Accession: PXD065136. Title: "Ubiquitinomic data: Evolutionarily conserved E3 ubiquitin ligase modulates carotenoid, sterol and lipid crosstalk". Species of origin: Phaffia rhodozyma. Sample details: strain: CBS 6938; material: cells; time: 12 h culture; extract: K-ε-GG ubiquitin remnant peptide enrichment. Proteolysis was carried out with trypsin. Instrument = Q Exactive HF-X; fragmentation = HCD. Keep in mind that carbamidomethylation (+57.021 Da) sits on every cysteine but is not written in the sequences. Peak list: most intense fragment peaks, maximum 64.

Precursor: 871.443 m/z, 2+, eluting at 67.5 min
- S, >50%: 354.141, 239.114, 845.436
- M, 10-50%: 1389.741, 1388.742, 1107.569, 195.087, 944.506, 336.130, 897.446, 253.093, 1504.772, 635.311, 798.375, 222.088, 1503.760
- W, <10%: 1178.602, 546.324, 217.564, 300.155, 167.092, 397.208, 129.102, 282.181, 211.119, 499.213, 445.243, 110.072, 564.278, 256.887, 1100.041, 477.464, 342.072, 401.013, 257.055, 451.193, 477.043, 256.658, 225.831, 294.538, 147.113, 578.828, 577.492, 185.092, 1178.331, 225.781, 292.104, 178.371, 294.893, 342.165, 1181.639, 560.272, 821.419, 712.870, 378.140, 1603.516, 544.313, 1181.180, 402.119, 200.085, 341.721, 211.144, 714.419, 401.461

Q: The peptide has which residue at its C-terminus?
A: Lysine, K.

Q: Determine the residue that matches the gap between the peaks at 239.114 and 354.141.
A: A difference of 115.027 is observed; it matches aspartate (D), residue mass 115.027.

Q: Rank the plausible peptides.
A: {"THDPLAYVPSDAQSLK": "firm"}

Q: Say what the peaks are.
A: [(354.141, "b3"), (239.114, "b2"), (845.436, "y8"), (1389.741, "y13 13C"), (1388.742, "y13"), (1107.569, "y10"), (944.506, "y9"), (336.130, "b3-H2O"), (897.446, "b8"), (253.093, "internal HD"), (1504.772, "y14 13C"), (635.311, "b6"), (798.375, "b7"), (1503.760, "y14"), (1178.602, "y11"), (546.324, "y5"), (397.208, "internal DPLA"), (129.102, "y1-H2O"), (282.181, "internal PLA"), (211.119, "a2"), (499.213, "internal PSDAQ"), (445.243, "internal PLAY"), (110.072, "imm H"), (564.278, "b5"), (451.193, "b4"), (147.113, "y1"), (185.092, "internal PS"), (544.313, "internal PLAYV"), (211.144, "internal PL")]